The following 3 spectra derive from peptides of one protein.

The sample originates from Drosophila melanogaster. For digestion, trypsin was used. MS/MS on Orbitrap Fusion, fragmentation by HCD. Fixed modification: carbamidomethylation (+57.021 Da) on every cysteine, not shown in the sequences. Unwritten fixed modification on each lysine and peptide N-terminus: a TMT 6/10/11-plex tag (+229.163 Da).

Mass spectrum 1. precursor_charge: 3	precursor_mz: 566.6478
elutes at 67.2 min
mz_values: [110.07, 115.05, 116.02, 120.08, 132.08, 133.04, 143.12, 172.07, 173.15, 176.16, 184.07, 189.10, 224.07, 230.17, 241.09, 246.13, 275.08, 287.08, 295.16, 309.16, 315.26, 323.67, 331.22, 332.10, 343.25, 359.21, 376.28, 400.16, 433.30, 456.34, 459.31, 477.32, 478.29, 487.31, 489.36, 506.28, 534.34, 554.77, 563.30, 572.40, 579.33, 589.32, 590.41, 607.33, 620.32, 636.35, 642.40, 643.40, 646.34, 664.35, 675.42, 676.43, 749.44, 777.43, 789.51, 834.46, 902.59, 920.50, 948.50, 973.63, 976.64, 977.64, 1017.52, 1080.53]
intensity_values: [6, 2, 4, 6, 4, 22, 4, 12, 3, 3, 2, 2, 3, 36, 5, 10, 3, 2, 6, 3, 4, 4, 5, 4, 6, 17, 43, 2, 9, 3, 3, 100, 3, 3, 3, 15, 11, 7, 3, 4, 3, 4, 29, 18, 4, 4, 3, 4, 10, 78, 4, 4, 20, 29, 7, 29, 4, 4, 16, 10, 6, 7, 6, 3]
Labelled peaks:
mz,ion
376.28,y1
477.32,y2
590.41,y3
359.21,b1
506.28,b2
607.33,b3
664.35,b4
777.43,b5
834.46,b6
948.50,b7
459.31,y2-H2O
572.40,y3-H2O
589.32,b3-H2O
646.34,b4-H2O
331.22,a1
478.29,a2
579.33,a3
636.35,a4
749.44,a5
920.50,a7
172.07,internal GN
275.08,internal NC
332.10,internal GNC
120.08,immonium F
133.04,immonium C(cam)
230.17,tag ion
Peptide call: EFTGLGNCLTK
ID confidence: almost certain, 99%
Also possible: none in contention

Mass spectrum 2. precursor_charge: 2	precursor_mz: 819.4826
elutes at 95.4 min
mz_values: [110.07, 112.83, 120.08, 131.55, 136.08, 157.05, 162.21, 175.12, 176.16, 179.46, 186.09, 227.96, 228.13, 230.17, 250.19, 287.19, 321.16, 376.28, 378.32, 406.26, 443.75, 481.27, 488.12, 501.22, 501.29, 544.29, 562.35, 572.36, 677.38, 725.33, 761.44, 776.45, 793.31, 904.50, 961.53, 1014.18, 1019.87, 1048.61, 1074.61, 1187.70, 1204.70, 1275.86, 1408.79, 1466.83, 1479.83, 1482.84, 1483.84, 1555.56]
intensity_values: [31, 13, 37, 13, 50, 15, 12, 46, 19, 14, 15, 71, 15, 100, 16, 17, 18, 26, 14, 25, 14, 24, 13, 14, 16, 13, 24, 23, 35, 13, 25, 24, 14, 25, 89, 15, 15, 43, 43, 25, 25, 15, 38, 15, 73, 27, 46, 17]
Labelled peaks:
mz,ion
175.12,y1
1048.61,y9
1204.70,y11
287.19,b1
677.38,b5
776.45,b6
904.50,b7
961.53,b8
1074.61,b9
1187.70,b10
321.16,y2-NH3
406.26,a2
120.08,immonium F
136.08,immonium Y
230.17,tag ion
Peptide call: GFGVSVQGIIIYR
ID confidence: almost certain, 99%
Also possible: none in contention

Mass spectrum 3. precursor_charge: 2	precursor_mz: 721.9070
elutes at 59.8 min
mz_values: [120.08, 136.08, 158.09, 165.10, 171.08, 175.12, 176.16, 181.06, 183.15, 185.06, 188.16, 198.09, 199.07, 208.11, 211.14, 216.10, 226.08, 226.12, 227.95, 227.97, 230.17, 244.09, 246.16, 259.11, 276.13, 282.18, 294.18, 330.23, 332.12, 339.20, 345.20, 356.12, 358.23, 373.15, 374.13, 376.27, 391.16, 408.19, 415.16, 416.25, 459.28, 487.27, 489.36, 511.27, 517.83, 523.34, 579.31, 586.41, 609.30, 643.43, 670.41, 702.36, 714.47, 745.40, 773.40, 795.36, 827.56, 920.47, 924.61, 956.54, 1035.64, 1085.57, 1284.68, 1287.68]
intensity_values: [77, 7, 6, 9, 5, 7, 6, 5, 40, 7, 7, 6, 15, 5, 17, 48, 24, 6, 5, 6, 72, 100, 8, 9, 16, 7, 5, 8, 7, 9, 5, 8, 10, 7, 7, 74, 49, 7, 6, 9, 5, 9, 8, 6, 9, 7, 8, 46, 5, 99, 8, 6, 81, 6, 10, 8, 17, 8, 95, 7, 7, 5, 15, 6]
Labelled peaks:
mz,ion
376.27,y1
523.34,y2
670.41,y3
956.54,y7
358.23,b1
487.27,b2
702.36,b5
773.40,b6
920.47,b7
330.23,a1
459.28,a2
745.40,a6
120.08,immonium F
230.17,tag ion
Peptide call: QEGTGAFFK
ID confidence: almost certain, 99%
Also possible: none in contention

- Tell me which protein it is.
  ADP,ATP carrier protein (sesB, Q26365).

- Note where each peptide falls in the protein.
  EFTGLGNCLTK (167-177), GFGVSVQGIIIYR (190-202), QEGTGAFFK (278-286).

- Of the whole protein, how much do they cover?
  33 of 312 residues; coverage 11%.